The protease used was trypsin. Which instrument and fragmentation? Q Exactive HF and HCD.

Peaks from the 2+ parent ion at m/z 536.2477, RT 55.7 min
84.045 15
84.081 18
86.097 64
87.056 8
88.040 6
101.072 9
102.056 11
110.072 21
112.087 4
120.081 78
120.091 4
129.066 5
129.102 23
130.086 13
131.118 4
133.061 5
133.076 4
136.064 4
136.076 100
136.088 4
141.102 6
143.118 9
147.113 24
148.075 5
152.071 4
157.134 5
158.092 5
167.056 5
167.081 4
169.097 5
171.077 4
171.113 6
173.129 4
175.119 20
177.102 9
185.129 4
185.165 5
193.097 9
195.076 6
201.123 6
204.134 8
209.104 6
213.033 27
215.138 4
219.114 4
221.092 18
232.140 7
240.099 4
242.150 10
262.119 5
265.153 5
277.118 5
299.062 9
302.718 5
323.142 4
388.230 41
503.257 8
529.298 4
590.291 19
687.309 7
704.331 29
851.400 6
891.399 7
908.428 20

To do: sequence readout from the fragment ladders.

In neutral form, the 2+ precursor at m/z 536.2477 has a mass of 1070.481 Da.

y series, read from the C-terminus, starting from water plus a proton (19.018):
y1 175.119: +156.101 = R
y2 232.140: +57.021 = G
y(n) 388.230: +156.090 = a gap that may be R, or G + V (this step gives no order)
y(n) 503.257: +115.027 = D
y(n) 590.291: +87.034 = S
y(n) 704.331: +114.040 = N
y(n) 851.400: +147.069 = F
y(n) 908.428: +57.028 = G
From the final y ion to the full peptide (MH+): 163.06 = Y

That gives YGFNSD(156.090 Da)GR; these steps do not settle the rest.

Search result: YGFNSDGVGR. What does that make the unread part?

The gap of 156.090 is GV, calculated 156.090.
Calculated mass 1070.478 Da; observed 1070.481 Da.

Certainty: 0.99
Ion assignments:
* 175.12 = y1
* 232.14 = y2
* 388.23 = y4
* 503.26 = y5
* 590.29 = y6
* 704.33 = y7
* 851.40 = y8
* 908.43 = y9
* 221.09 = b2
* 158.09 = y1-17
* 687.31 = y7-17
* 891.40 = y9-17
* 193.10 = a2
* 262.12 = internal FN
* 87.06 = immonium N
* 88.04 = immonium D
* 112.09 = immonium R-17
* 120.08 = immonium F
* 136.08 = immonium Y